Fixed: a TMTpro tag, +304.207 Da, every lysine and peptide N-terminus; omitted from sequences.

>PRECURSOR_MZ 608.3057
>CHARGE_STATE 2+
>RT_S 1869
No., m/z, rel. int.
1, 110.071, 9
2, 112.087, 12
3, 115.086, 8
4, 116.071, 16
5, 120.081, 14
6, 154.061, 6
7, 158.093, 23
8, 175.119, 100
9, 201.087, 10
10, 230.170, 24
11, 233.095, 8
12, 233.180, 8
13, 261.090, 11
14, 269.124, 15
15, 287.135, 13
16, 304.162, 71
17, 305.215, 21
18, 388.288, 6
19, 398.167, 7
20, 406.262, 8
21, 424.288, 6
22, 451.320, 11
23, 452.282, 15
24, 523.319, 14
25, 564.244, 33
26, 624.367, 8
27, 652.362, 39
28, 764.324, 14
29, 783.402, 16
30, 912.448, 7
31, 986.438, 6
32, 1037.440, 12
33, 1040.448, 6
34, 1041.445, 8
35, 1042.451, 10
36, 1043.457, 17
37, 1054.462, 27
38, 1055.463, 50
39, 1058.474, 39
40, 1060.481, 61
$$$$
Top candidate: FAEMEER (99%)
Modifications: only the fixed ones
Chemical formula: C46[13C]7H83N11[15N]2O17S
Calculated mass: 1214.5926 Da
Share of listed intensity explained: 55%
Cleavages seen: 6 of 6
From protein: Chromodomain-helicase-DNA-binding protein 4 (CHD4, Q14839)
Residues: 605-611
Protein's organism: Homo sapiens
Neutral mass: 1214.597 Da
Ions assigned:
175.119  y1 +R
304.162  y2 +E
564.244  y4 +ME
764.324  y6 +AE
452.282  b1 +F
523.319  b2 +A
652.362  b3 +E
783.402  b4 +M
912.448  b5 +E
158.093  y1-NH3
287.135  y2-NH3
424.288  a1
624.367  a3
201.087  internal AE
233.095  internal EM-CO
261.090  internal EM
112.087  immonium R-NH3
120.081  immonium F
305.215  whole tag

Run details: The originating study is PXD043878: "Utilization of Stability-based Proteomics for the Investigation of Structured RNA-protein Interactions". Sample origin: Homo sapiens. Conditions of this sample: strain: LNCaP; material: nuclear lysate. Enzyme: trypsin. Spectra were recorded on Orbitrap Exploris 480 using HCD fragmentation.